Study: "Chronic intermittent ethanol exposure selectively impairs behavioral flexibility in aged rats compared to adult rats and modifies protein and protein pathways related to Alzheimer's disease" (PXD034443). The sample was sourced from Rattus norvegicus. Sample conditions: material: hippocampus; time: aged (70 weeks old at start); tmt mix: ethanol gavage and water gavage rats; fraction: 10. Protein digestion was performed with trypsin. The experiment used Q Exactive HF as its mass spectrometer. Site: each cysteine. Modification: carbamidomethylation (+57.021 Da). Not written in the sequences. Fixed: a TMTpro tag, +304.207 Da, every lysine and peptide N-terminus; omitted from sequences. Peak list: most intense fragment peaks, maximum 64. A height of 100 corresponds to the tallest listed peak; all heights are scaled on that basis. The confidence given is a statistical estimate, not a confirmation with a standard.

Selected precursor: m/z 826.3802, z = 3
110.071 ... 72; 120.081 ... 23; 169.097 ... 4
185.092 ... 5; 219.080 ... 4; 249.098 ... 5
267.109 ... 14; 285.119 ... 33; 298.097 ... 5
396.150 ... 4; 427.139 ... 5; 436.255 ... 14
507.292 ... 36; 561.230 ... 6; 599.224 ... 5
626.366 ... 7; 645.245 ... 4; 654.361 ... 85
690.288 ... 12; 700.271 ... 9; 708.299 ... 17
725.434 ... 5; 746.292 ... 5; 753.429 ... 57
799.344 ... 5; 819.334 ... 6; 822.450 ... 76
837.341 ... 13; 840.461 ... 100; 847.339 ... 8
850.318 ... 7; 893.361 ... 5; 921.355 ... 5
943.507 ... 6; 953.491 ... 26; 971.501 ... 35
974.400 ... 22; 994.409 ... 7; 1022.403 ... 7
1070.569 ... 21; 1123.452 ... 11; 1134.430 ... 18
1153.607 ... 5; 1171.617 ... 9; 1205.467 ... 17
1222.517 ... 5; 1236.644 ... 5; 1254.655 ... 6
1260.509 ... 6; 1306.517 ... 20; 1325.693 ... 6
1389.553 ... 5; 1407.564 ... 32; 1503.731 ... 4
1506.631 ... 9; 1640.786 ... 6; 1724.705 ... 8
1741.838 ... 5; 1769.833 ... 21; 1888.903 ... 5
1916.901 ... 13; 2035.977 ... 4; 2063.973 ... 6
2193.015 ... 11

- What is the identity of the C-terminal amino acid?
  Glutamate, symbol E.

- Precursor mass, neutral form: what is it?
  Neutral mass = 3 × (m/z − 1.00728) = 2476.119 Da.

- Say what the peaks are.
  y2 285.12 | y4 561.23 | y5 708.30 | y6 837.34 | y7 974.40 | y8 1134.43 | y9 1205.47 | y10 1306.52 | y11 1407.56 | y12 1506.63 | y13²⁺ 819.33 | y14 1724.71 | b1 436.26 | b2 507.29 | b3 654.36 | b4 753.43 | b5 840.46 | b6 971.50 | b7 1070.57 | b8 1171.62 | b11 1503.73 | b12 1640.79 | b13 1769.83 | b14 1916.90 | b15 2063.97 | b16 2193.02 | y2-H2O 267.11 | y3-H2O 396.15 | y5-H2O 690.29 | y11-H2O 1389.55 | b5-H2O 822.45 | b6-H2O 953.49 | b8-H2O 1153.61 | b9-H2O 1254.66 | b10-H2O 1325.69 | a3 626.37 | a4 725.43 | a6 943.51 | a13 1741.84 | a14 1888.90 | a15 2035.98 | int SM 219.08 | int CH 298.10 | int CHE 427.14 | imm. H 110.07 | imm. F 120.08

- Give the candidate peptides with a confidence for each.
  MAFVSMVTTACHEFFEHE (99%)